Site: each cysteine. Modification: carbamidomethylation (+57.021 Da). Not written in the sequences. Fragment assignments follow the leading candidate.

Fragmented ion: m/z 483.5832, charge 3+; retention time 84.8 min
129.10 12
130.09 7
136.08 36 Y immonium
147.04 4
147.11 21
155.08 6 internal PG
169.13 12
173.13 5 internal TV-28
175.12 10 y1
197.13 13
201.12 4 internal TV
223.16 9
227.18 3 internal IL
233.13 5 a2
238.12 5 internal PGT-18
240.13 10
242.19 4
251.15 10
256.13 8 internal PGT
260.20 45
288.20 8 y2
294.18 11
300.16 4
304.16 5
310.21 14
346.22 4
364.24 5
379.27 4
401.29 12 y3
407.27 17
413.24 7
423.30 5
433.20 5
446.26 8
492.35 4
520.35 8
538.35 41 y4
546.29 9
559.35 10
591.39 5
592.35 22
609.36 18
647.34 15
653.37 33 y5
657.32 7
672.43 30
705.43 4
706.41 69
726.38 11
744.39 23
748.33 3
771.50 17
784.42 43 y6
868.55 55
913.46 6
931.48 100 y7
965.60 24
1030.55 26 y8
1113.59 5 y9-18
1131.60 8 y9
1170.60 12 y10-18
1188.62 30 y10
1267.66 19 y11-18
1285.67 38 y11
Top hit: YPGTVFMDHILR
Confidence in the match: 99%
Mods: none
Calculated monoisotopic mass: 1447.7282 Da
Precursor mass error: -0.3 ppm
Share of listed intensity explained: 44%
Bond coverage: 11 of 11
Protein: ATP citrate synthase (g.24361, A0A1B6FS52)
Position in protein: 54-65
Probable second peptide in the scan: HILIDLPTLEER, 3+, precursor 483.61. Ions: 251.15 = b2, 304.16 = y2, 364.24 = b3, 433.20 = y3, 546.29 = y4, 592.35 = b5, 647.34 = y5, 705.43 = b6, 744.39 = y6

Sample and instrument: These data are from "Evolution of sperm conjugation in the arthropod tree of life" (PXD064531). Experimental condition: organism: Cuerna striata; material: spermatostyles (pooled from several males); extract: SDS-PAGE gel slice, in-gel tryptic digest; fraction: gel slice 2. Proteins were subjected to digestion with trypsin. MS/MS acquired on Orbitrap Fusion Lumos.